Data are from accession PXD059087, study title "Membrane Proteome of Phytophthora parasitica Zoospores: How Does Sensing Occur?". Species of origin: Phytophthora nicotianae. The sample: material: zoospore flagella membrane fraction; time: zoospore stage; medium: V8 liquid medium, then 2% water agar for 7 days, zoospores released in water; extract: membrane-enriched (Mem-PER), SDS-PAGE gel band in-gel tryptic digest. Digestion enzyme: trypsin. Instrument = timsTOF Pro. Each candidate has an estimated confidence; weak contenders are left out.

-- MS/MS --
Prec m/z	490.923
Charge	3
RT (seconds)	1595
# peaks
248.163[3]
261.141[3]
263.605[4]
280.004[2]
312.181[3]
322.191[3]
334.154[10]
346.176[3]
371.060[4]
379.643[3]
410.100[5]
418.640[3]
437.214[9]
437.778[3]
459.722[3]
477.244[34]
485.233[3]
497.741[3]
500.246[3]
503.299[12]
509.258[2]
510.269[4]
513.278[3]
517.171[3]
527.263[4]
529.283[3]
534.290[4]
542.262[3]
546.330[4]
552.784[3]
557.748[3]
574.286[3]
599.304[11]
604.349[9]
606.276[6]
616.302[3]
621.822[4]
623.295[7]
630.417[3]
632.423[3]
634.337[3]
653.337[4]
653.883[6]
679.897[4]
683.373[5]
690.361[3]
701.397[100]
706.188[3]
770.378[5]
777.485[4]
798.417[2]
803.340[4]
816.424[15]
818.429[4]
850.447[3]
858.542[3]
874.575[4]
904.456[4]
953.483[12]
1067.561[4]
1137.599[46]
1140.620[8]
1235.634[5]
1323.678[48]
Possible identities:
1. FWAIHDPTTLNR, probability 99%
Mods: none
Theoretical neutral mass: 1469.7415 Da
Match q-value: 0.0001
Order taken from the database: A3-I4, T9-R12
Fragment matches:
322.191 internal-AIH
334.154 b2
437.214 internal-AIHD
477.244 y8(2+)
503.299 y4
604.349 y5
653.337 y11-H2O(2+)
683.373 y6-H2O
701.397 y6
798.417 y7-H2O
816.424 y7
953.483 y8
1137.599 y10
1323.678 y11